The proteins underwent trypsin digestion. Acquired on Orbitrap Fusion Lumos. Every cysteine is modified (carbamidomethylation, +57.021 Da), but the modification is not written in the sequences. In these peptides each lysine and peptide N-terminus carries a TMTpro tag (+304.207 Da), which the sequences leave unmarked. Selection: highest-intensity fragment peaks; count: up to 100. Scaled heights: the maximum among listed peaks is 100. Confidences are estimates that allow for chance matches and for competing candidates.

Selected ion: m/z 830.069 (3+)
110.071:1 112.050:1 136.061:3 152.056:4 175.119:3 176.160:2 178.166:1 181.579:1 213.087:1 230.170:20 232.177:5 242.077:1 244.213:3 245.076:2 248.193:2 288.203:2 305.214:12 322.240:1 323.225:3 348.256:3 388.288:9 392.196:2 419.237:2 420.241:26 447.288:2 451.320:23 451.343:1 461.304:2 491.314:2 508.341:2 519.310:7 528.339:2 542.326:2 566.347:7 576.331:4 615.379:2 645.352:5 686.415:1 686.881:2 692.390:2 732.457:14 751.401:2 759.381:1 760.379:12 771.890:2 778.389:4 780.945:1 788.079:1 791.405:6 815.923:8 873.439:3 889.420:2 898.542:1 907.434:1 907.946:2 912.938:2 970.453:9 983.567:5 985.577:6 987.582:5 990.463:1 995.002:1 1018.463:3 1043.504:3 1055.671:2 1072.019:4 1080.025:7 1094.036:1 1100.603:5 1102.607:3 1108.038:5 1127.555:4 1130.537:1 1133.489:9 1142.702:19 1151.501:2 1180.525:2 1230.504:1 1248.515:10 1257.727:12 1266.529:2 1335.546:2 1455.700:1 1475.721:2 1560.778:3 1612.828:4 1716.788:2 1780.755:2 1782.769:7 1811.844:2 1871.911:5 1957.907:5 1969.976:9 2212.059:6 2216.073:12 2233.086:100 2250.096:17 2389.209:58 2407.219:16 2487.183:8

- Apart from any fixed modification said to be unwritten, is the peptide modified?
  Modified: yes (phosphorylation on S4).

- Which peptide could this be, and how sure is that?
  DVGS(+79.97)DEEDDSGKDK
P(correct): 0.99

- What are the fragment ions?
  451.320 = y1 +K | 566.347 = y2 +D | 1055.671 = y4 +GK | 528.339 = y4^2 | 1142.702 = y5 +S | 1257.727 = y6 +D | 686.881 = y7^2 +D | 751.401 = y8^2 +E | 815.923 = y9^2 +E | 873.439 = y10^2 +D | 420.241 = b1 +D | 519.310 = b2 +V | 576.331 = b3 +G | 1612.828 = y9-H2O | 907.946 = y11-H3PO4^2 | 1871.911 = y12-H3PO4 | 645.352 = b4-H3PO4 | 760.379 = b5-H3PO4 | 889.420 = b6-H3PO4 | 1018.463 = b7-H3PO4 | 1133.489 = b8-H3PO4 | 1248.515 = b9-H3PO4 | 1335.546 = b10-H3PO4 | 912.938 = b12-H3PO4^2 | 970.453 = b13-H3PO4^2 | 491.314 = a2 | 692.390 = int(DSGK) | 305.214 = whole tag

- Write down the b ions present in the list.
  b1, b2 and b3.